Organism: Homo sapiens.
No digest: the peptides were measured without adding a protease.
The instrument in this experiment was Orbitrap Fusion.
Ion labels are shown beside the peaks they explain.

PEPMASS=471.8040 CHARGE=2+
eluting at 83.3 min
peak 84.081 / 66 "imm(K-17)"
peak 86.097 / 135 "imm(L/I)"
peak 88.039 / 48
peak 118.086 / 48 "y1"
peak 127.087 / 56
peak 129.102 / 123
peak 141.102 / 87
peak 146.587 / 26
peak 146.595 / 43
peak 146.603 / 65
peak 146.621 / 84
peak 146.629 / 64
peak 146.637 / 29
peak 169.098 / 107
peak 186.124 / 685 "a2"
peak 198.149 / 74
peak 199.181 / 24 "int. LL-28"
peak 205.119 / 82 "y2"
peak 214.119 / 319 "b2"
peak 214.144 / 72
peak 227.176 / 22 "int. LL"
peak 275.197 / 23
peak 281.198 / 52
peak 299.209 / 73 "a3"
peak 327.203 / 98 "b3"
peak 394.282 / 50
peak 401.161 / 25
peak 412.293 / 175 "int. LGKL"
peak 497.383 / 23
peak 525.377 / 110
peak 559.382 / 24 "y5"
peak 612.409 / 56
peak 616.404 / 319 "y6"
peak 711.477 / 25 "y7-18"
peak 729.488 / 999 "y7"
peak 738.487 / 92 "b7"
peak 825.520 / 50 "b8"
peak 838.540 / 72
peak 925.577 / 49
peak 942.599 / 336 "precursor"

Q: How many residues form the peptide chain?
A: 9 residues in total.

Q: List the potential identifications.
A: NVLGKLLSV (99%)

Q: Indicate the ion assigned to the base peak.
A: Peak m/z 729.488 -> y7: the last 7 residues (LGKLLSV), charge 1+.

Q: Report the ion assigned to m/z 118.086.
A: For m/z 118.086, the assignment is y1: the last residue (V), charge 1+.